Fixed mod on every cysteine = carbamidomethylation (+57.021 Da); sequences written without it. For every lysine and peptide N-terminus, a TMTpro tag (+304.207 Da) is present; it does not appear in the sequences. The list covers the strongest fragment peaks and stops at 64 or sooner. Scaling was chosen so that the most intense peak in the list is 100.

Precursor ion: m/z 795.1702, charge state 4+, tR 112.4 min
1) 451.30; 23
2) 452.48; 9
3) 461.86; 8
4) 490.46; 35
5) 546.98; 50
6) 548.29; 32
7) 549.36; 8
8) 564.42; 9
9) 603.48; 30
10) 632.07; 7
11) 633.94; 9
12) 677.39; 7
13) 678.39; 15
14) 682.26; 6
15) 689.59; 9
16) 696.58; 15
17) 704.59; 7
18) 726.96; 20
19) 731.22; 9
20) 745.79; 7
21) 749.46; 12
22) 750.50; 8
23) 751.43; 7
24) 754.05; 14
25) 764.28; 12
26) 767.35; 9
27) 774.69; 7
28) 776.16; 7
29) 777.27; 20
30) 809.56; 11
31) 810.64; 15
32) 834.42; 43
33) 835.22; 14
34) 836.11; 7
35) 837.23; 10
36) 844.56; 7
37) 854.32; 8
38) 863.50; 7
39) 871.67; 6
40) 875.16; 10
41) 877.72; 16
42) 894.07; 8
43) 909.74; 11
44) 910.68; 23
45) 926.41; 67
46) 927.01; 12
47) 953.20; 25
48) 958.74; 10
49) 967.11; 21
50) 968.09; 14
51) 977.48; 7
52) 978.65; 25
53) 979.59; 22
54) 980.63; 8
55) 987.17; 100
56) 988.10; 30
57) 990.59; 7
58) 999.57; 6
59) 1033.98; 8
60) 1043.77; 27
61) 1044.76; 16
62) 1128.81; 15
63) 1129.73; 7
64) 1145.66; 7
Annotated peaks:
* 678.39 = y5
* 749.46 = y6
* 863.50 = y7
* 977.48 = y8
* 776.16 = y13 2+
* 844.56 = y14 2+
* 894.07 = y15 2+
* 958.74 = y16 2+
* 987.17 = y17 2+
* 1043.77 = y18 2+
* 1128.81 = y20 2+
* 809.56 = b4
* 490.46 = b6 2+
* 546.98 = b7 2+
* 603.48 = b8 2+
Best hit: VYELLGLLGEVHPSEM[Oxidation]INNAENLFR 99%
Modified residues: oxidation on M16
Theoretical neutral mass: 3176.6501 Da
Backbone bonds with an ion: 13 of 24
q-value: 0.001
Species: Homo sapiens

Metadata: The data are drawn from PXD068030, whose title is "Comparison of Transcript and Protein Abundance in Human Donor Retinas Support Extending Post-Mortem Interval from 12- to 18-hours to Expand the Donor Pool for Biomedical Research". Sample from Homo sapiens. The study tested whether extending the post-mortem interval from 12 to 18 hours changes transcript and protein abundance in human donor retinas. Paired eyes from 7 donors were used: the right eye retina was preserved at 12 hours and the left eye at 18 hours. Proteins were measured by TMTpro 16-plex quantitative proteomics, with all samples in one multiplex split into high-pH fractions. The protease used was trypsin. Mass spectrometer Orbitrap Eclipse, fragmentation CID. Fragment tolerance: 0.5 m/z.